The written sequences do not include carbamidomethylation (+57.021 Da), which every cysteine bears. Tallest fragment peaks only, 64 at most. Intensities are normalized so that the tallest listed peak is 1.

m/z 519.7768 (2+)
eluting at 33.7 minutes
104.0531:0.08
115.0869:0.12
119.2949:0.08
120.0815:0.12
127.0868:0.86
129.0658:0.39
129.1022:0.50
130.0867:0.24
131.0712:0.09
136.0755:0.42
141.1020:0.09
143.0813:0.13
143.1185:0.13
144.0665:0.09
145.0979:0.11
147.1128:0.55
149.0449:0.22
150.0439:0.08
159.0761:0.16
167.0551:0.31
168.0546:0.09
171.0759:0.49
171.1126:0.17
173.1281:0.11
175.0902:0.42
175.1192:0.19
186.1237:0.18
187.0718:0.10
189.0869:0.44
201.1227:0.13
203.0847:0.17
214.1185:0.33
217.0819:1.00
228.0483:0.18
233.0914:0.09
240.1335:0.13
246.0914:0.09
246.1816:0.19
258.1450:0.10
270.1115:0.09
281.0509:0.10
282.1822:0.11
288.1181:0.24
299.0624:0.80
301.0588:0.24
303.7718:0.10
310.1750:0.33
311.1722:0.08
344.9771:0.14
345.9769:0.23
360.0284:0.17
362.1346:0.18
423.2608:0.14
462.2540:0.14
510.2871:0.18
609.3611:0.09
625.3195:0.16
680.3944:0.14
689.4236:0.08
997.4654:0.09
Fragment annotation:
147.1128 y1
310.1750 y2
423.2608 y3
510.2871 y4
609.3611 y5
680.3944 y6
217.0819 b2
288.1181 b3
129.1022 y1-H2O
130.0867 y1-NH3
270.1115 b3-H2O
189.0869 a2
214.1185 int(AAA)
240.1335 int(AVS-H2O)
258.1450 int(AVS)
136.0755 immonium Y
Hits:
#1 TDAAAVSLYK [99%]
Mods: none
Molecular formula: C46H75N11O16
Precursor mass error: -0.3 ppm
Explained intensity: 37%
Bond coverage: 8 of 9
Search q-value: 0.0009
Species: Drosophila melanogaster
Neutral mass: 1037.539 Da
Order not shown by the fragments: T1-D2

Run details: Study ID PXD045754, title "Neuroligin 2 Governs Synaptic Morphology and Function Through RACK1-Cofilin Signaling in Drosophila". The origin of the sample is Drosophila melanogaster. Sample details: extract: affinity pull-down. Enzymatic digestion was performed using trypsin. Fragmentation: HCD; instrument: Q Exactive.